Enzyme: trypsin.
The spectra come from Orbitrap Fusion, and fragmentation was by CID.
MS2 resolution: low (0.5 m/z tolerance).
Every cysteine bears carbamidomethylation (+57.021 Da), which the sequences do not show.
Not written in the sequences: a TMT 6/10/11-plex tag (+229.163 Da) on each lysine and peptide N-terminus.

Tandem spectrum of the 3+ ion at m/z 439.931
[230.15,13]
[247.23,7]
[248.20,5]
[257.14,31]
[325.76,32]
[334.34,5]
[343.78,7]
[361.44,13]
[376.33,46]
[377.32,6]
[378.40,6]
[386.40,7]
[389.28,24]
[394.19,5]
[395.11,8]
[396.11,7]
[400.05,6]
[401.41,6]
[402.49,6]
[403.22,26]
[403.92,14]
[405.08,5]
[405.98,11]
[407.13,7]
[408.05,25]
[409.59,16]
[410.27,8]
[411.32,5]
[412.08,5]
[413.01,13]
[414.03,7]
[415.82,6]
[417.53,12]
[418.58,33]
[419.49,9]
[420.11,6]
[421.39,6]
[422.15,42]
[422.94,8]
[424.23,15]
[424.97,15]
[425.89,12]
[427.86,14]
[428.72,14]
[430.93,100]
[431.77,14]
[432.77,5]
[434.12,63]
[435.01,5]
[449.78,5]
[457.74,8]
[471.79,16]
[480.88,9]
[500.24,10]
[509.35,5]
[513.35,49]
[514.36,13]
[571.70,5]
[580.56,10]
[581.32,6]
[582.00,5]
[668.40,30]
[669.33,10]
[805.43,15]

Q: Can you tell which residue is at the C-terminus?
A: Lysine, i.e. K.

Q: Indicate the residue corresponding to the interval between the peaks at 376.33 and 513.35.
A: The spacing of 137.02 matches histidine (H), whose residue mass is 137.06.

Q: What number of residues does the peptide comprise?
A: 9 residues in total.

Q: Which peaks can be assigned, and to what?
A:
257.14	y2(2+)
325.76	b6-18(2+) or y3(2+)
361.44	y4(2+)
376.33	y1
377.32	y1 M+1
403.22	b7(2+)
434.12	p-18(3+)
471.79	b8(2+)
500.24	b4
509.35	y8(2+)
513.35	y2
514.36	y2 M+1
668.40	b6
669.33	b6 M+1
805.43	b7

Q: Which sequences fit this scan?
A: AAAGPAHHK
Confidence in the match: confident, 99%

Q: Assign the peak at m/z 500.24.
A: That's b4 at m/z 500.24, in other words the first 4 residues (AAAG), charge 1+.

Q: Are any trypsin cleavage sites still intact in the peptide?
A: Missed cleavages: none.